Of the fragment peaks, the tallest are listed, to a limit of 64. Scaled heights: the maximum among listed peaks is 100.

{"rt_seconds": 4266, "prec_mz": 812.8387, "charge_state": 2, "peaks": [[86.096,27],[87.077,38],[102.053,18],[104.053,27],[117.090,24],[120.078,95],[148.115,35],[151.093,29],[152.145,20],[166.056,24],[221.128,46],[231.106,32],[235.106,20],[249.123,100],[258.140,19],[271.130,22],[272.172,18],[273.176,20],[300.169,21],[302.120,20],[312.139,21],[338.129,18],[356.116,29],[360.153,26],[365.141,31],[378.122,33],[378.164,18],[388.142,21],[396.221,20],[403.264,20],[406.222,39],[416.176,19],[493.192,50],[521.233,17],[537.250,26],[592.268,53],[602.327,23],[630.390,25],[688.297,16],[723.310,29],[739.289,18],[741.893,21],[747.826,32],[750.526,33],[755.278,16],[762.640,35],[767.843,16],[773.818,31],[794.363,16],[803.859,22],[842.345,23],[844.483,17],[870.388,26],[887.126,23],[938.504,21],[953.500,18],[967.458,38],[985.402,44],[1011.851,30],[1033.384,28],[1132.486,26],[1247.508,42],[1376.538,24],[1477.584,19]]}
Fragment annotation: {"y4": 521.233, "y5 +A": 592.268, "y6 +M": 723.310, "y7 +F": 870.388, "y8 +D": 985.402, "y9 +F": 1132.486, "y10 +D": 1247.508, "y11 +E": 1376.538, "y12 +T": 1477.584, "y12^2": 739.289, "b2 +FT": 249.123, "b3 +E": 378.164, "b4 +D": 493.192, "b6 +FD": 755.278, "b8 +FM": 1033.384, "y2-18": 258.140, "b2-18": 231.106, "b3-18": 360.153, "a2": 221.128, "immonium E": 102.053, "immonium M": 104.053, "immonium F": 120.078}
Matches:
1) FTEDFDFMAMNEK (99%)
Modifications: none; Molecular formula: C72H101N15O24S2; Calculated monoisotopic mass: 1623.6585 Da; Share of listed intensity explained: 43%; Cleavages seen: 9 of 12; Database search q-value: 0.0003; Protein match: Protein decapping 5 (L484_022940, W9QTF9); Protein positions: 446-458

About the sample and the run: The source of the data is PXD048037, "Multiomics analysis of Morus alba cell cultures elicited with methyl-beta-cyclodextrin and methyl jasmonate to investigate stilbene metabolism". The sample was sourced from Morus alba. Sample conditions: material: suspension culture cells; extract: total protein, phenol extraction, tryptic digest. Protease used: trypsin. The fragmentation method was CID, and the measurements were made on 6550 iFunnel Q-TOF LC/MS.